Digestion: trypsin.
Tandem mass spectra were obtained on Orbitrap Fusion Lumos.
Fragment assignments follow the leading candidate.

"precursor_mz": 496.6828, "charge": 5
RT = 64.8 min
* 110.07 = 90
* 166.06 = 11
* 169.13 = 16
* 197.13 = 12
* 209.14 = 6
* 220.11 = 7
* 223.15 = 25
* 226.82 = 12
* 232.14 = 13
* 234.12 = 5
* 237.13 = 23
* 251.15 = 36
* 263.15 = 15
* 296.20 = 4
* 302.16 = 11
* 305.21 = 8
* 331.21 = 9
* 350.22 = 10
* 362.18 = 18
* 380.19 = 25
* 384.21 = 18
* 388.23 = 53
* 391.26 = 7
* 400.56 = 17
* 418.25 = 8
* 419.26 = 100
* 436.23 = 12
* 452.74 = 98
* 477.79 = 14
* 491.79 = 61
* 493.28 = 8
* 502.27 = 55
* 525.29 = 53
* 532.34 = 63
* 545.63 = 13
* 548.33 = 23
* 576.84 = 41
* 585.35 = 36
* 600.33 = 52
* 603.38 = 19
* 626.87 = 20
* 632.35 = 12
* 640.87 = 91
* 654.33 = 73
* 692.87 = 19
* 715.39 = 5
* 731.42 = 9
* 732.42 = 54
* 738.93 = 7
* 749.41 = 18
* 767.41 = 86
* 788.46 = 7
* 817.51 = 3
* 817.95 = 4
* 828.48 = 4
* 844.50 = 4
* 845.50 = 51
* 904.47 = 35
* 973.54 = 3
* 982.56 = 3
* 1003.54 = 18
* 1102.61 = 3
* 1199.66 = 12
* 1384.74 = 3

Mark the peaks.
110.07 = imm(H), 169.13 = PV-CO internal, 197.13 = PV internal, 209.14 = VH-CO internal, 223.15 = LH-CO internal, 232.14 = y2, 237.13 = VH internal, 251.15 = LH internal, 263.15 = y5²⁺, 296.20 = PVV internal, 302.16 = y8³⁺, 305.21 = tag ion, 331.21 = y3, 350.22 = VHL internal, 362.18 = ELH-H2O internal, 380.19 = ELH internal, 384.21 = y7²⁺, 388.23 = y4, 391.26 = a1, 400.56 = y11³⁺, 419.26 = b1, 436.23 = HIGQ internal, 452.74 = y8²⁺, 491.79 = b6²⁺, 493.28 = precursor-NH3⁵⁺, 502.27 = y9²⁺, 525.29 = y5, 532.34 = b2, 545.63 = y15³⁺, 548.33 = b7²⁺, 576.84 = b8²⁺, 600.33 = y11²⁺, 603.38 = b3, 632.35 = b9-NH3²⁺, 640.87 = b9²⁺, 654.33 = y6, 692.87 = y13²⁺, 715.39 = b4-NH3, 732.42 = b4, 738.93 = b11²⁺, 749.41 = y14²⁺, 767.41 = y7, 788.46 = b12²⁺, 817.51 = a5, 817.95 = y15²⁺, 828.48 = b5-NH3, 845.50 = b5, 904.47 = y8, 982.56 = b6, 1003.54 = y9, 1102.61 = y10, 1199.66 = y11, 1384.74 = y13

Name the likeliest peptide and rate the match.
(tmtpro)-NLAELHIGQPVVHLEHGVGR (99%)